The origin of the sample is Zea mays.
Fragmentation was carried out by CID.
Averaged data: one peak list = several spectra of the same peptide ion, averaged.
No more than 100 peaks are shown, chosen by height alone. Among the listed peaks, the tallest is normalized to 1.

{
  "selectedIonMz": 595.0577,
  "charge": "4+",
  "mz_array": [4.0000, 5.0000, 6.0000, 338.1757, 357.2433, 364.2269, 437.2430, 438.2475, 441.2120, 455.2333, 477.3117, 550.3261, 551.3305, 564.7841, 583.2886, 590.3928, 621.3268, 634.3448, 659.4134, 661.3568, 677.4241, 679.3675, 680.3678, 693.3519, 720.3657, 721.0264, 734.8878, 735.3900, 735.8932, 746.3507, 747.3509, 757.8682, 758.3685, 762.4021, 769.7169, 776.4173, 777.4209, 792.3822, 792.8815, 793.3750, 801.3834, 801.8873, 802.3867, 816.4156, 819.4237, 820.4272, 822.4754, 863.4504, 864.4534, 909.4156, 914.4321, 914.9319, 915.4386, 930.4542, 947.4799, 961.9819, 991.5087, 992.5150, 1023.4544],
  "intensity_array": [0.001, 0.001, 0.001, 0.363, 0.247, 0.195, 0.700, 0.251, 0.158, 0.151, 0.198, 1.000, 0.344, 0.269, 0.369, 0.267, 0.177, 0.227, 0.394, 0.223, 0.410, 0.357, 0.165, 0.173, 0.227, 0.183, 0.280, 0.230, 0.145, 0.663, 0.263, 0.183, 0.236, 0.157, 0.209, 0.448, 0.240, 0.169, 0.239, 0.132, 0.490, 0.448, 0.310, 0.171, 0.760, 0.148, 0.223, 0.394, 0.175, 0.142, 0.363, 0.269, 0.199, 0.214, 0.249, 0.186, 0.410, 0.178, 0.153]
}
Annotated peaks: [(338.18, "y2"), (364.23, "internal-ILH"), (437.24, "y3"), (438.25, "y3 iso1"), (455.23, "b4"), (550.33, "y4"), (551.33, "y4 iso1"), (564.78, "y9^2"), (583.29, "b5"), (621.33, "y10^2"), (661.36, "y5-H2O"), (679.37, "y5"), (680.37, "y5 iso1"), (720.37, "y17^3"), (734.89, "y12^2"), (735.39, "y12^2 iso1"), (735.89, "y12^2 iso2"), (746.35, "b6"), (747.35, "b6 iso1"), (757.87, "b12^2"), (758.37, "b12^2 iso1"), (776.42, "y6"), (777.42, "y6 iso1"), (792.38, "b13-H2O^2"), (792.88, "b13-H2O^2 iso1"), (793.38, "b13-H2O^2 iso2"), (801.38, "b13^2"), (801.89, "b13^2 iso1"), (802.39, "b13^2 iso2"), (816.42, "y13^2"), (863.45, "y7"), (864.45, "y7 iso1"), (909.42, "b7"), (914.43, "b15^2"), (914.93, "b15^2 iso1"), (915.44, "b15^2 iso2"), (961.98, "y15^2"), (991.51, "y8"), (992.52, "y8 iso1"), (1023.45, "b8")]
Match: AFVHQYYNILHQSPELVYR (prob. 0.99)
Mods: none; Chemical formula: C112H161N29O29; Monoisotopic mass: 2376.2015 Da; Matched intensity: 74%; Stretches of unproven order: A1-F2, V3-H4, Y18-R19